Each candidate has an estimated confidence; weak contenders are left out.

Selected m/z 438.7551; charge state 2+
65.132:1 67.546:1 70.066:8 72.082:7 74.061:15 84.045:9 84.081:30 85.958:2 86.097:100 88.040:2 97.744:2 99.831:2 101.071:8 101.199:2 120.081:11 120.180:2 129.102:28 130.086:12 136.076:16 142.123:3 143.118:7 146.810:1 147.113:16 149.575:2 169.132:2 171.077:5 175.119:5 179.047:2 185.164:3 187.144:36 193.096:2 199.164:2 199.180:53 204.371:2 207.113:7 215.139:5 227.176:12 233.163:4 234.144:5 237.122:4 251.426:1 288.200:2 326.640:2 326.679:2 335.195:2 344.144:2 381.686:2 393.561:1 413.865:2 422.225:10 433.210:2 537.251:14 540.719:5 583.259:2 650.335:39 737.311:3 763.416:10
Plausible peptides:
1) LLIDSTSK - 99%
Mods: none | Elemental formula: C38H69N9O14 | Backbone bonds with an ion: 7 of 7 | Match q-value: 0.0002 | From protein: Uncharacterized protein (SAMN05444388_103183, A0A1M5KRD3) | Protein positions: 254-261 | Measured neutral mass: 875.496 Da
Interpreted peaks:
65.132 1 ?
67.546 1 ?
70.066 8 ?
72.082 7 ?
74.061 15 imm T
84.045 9 ?
84.081 30 imm K-NH3
85.958 2 ?
86.097 100 imm L/I
88.040 2 imm D
97.744 2 ?
99.831 2 ?
101.071 8 ?
101.199 2 ?
120.081 11 ?
120.180 2 ?
129.102 28 y1-H2O
130.086 12 y1-NH3
136.076 16 ?
142.123 3 ?
143.118 7 ?
146.810 1 ?
147.113 16 y1
149.575 2 ?
169.132 2 ?
171.077 5 ?
175.119 5 ?
179.047 2 ?
185.164 3 ?
187.144 36 ?
193.096 2 ?
199.164 2 ?
199.180 53 a2
204.371 2 ?
207.113 7 ?
215.139 5 ?
227.176 12 b2
233.163 4 ?
234.144 5 y2
237.122 4 ?
251.426 1 ?
288.200 2 ?
326.640 2 ?
326.679 2 ?
335.195 2 y3
344.144 2 ?
381.686 2 ?
393.561 1 ?
413.865 2 ?
422.225 10 y4
433.210 2 ?
537.251 14 y5
540.719 5 ?
583.259 2 ?
650.335 39 y6
737.311 3 ?
763.416 10 y7

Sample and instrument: Sample origin: Flavobacterium johnsoniae. The sample: strain: CJ1827 (streptomycin-resistant derivative of ATCC 17061); material: cell lysate; medium: Casitone Yeast Extract (CYE); extract: anti-GFP co-immunoprecipitation after DSSO cross-linking. Peptides were generated by digestion with trypsin. Note that the instrument was Q Exactive Plus. Fragment m/z values are singly charged equivalents where a charge could be assigned, and as recorded otherwise.